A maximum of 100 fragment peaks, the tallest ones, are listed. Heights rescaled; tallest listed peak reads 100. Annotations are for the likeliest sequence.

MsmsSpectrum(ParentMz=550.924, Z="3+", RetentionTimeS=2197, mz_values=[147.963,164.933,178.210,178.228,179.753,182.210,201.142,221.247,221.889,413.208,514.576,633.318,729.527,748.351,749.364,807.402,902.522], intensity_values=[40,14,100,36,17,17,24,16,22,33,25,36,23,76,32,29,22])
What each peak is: 633.318: y5, 748.351: y6 +D
Top hit: K[GG]ADATSSQDSELER
How sure: 60%
Alternative assignments: n/a
Neutral mass: 1649.750 Da

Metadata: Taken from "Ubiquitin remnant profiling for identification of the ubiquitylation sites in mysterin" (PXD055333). Taxonomy: Homo sapiens. Sample details: strain: HEK293T; material: cells; genotype: mysterin RING finger mutant (H4014N) overexpression; extract: K-ε-GG ubiquitin remnant peptide enrichment. For digestion, trypsin was used. Peptides were fragmented with HCD and the spectra were recorded on Orbitrap Fusion Lumos.